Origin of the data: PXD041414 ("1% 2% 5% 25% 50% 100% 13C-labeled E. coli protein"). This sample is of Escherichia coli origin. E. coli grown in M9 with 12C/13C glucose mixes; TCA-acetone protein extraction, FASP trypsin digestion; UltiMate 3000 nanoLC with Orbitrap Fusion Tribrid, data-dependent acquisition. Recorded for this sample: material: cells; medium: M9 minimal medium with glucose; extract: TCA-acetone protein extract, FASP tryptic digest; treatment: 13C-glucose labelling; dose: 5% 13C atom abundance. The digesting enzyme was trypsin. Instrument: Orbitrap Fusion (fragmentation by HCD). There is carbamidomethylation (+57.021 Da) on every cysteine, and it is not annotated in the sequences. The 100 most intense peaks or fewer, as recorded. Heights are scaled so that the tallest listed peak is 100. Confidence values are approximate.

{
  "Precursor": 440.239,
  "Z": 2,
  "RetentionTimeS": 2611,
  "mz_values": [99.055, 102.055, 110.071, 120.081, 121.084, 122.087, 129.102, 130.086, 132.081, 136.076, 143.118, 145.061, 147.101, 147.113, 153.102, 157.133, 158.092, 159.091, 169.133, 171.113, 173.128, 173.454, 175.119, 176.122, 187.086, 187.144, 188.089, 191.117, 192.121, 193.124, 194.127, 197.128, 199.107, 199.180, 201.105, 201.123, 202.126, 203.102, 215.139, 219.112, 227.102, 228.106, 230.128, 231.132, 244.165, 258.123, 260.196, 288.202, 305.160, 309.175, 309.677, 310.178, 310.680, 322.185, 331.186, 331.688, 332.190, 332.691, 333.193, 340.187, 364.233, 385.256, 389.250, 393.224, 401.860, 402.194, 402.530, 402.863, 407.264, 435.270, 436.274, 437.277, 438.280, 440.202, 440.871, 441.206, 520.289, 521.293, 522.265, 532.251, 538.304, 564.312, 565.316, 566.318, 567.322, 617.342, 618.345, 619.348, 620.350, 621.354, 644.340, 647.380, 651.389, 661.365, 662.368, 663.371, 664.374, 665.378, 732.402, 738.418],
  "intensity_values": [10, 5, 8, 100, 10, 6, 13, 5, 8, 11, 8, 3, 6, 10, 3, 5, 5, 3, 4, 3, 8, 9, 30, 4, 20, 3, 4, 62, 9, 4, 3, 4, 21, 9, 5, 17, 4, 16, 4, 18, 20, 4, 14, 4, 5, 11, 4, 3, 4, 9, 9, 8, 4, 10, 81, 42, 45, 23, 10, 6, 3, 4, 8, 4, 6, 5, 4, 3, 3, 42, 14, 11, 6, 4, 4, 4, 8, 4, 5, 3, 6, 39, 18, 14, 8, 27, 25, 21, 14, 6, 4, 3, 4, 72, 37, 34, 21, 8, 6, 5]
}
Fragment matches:
175.119,y1 +R
322.185,y2 +F
435.270,y3 +L
564.312,y4 +E
661.365,y5 +P
331.186,y5^2+
732.402,y6 +A
219.112,b2 +FA
158.092,y1-17
305.160,y2-17
644.340,y5-17
191.117,a2
199.107,int PE-28
227.102,int PE
340.187,int PEL
102.055,E immonium
120.081,F immonium
121.084,F immonium M+1
176.122,y1 M+1
192.121,a2 M+1
228.106,int PE M+1
331.688,y5^2+ M+1
436.274,y3 M+1
565.316,y4 M+1
662.368,y5 M+1
Possible sequences:
1. FAPELFR (99%)
Mods: none
Theoretical neutral mass: 878.4650 Da
Explained intensity: 50%
Backbone bonds with an ion: 6 of 6
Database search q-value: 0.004
From protein: Peptide chain release factor 3 (prfC, P0A7I6)
Taxon: Escherichia coli
Precursor neutral mass: 878.463 Da
Order not shown by the fragments: none